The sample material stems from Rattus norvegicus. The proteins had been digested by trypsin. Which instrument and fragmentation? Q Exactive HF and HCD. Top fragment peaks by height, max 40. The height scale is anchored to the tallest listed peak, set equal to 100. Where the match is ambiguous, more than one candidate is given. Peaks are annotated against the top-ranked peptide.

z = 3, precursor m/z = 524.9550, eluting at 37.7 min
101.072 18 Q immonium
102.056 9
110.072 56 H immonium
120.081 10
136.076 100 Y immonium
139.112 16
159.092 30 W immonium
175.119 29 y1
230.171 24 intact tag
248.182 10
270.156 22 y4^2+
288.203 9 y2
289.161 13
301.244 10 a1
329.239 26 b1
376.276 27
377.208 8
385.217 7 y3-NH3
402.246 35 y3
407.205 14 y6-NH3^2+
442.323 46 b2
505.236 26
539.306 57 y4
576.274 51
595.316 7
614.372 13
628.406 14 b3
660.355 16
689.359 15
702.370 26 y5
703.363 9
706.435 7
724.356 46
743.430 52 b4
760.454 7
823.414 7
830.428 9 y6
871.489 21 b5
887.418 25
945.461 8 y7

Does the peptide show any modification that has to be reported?
Yes, a TMT 6/10/11-plex tag on the N-terminus.

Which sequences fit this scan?
[+229.1629]-VLWDQYHNLR
ID confidence: 99%
Likely co-fragmented peptide: [+229.1629]-M[+15.9949]FAEYLASENR, charge 3, m/z 525.93; its peaks: y2 289.161, y4 505.236, y5 576.274, b3 595.316, y6 689.359, b4 724.356, b5 887.418